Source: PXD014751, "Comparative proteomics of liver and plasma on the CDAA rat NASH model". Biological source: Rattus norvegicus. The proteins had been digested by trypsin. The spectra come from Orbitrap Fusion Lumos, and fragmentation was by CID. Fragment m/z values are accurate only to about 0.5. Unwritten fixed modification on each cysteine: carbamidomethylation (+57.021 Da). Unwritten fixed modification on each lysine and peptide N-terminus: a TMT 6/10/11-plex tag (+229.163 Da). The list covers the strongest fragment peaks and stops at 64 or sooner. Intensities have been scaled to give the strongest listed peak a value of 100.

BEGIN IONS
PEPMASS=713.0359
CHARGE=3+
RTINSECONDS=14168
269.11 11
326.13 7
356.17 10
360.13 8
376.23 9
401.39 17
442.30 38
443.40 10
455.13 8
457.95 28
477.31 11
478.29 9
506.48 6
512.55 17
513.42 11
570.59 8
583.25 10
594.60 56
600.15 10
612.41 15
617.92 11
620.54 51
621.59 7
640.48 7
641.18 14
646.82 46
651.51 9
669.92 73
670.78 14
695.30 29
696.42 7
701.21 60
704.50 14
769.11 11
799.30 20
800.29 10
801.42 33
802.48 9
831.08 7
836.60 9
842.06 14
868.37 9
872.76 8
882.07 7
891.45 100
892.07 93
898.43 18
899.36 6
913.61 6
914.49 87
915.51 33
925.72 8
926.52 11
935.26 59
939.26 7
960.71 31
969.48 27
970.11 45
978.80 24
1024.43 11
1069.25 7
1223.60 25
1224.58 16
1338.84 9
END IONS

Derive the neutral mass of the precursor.
2136.086 Da, the result of (m/z minus 1.00728) times 3.

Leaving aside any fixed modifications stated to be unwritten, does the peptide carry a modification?
Yes, the following: oxidation on M5.

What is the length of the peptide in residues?
Its length is 17 residues.

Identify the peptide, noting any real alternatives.
LVPDM[+15.9949]IPEVVSEQVSSY
Certainty: high, 95%
Alternative assignments: none in contention

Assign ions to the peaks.
y2: 269.11
y3: 356.17
y4: 455.13
y5: 583.25
y7: 799.30
y8: 898.43
y11: 1223.60
b2: 442.30
b5: 801.42
b5^2: 401.39
b6: 914.49
b6^2: 457.95
b9^2: 620.54
b10: 1338.84
b10^2: 669.92
b13^2: 842.06
b14^2: 891.45
b15^2: 935.26
b16^2: 978.80
y6-NH3: 695.30
b11-H2O^2: 704.50
b12-H2O^2: 769.11
b16-H2O^2: 969.48
b2 isotope: 443.40
y6-NH3 isotope: 696.42
y7 isotope: 800.29
b5 isotope: 802.48
y8 isotope: 899.36
b6 isotope: 915.51
y11 isotope: 1224.58